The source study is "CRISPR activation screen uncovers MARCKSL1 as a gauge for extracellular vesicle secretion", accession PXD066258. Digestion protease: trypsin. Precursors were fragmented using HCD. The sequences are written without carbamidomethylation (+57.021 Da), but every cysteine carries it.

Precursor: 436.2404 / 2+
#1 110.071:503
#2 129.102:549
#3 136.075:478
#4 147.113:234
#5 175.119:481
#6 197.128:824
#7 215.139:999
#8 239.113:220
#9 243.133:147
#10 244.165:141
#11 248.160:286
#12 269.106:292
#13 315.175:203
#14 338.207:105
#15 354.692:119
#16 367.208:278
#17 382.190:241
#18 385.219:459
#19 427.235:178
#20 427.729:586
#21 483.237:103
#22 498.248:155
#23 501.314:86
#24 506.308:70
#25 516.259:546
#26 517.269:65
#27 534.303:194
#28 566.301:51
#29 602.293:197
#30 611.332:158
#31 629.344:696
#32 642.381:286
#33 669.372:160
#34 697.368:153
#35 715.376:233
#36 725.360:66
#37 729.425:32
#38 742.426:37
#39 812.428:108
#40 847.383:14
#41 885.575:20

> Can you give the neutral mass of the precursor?
In daltons, 870.466, from (m/z − 1.00728) × 2.

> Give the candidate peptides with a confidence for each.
{"EILMHTK": "99%"}

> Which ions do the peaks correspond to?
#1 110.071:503 immonium H
#2 129.102:549 y1-H2O
#3 136.075:478 ?
#4 147.113:234 y1
#5 175.119:481 ?
#6 197.128:824 ?
#7 215.139:999 a2
#8 239.113:220 internal HT
#9 243.133:147 b2
#10 244.165:141 ?
#11 248.160:286 y2
#12 269.106:292 internal MH
#13 315.175:203 y5 2+
#14 338.207:105 b3-H2O
#15 354.692:119 ?
#16 367.208:278 y3-H2O
#17 382.190:241 internal LMH
#18 385.219:459 y3
#19 427.235:178 prec-H2O 2+
#20 427.729:586 prec-NH3 2+
#21 483.237:103 internal LMHT
#22 498.248:155 y4-H2O
#23 501.314:86 ?
#24 506.308:70 ?
#25 516.259:546 y4
#26 517.269:65 ?
#27 534.303:194 ?
#28 566.301:51 ?
#29 602.293:197 ?
#30 611.332:158 y5-H2O
#31 629.344:696 y5
#32 642.381:286 ?
#33 669.372:160 ?
#34 697.368:153 a6
#35 715.376:233 ?
#36 725.360:66 b6
#37 729.425:32 ?
#38 742.426:37 y6
#39 812.428:108 ?
#40 847.383:14 ?
#41 885.575:20 ?

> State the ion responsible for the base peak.
You are looking at a2 at m/z 215.139, which corresponds to the first 2 residues (EI), charge 1+, minus CO.

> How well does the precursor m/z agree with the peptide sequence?
From the calculated m/z, 436.2389, an error of +3.4 ppm follows.

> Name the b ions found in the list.
b2 and b6.

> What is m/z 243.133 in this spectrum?
Identity of m/z 243.133: b2 - the first 2 residues (EI), charge 1+.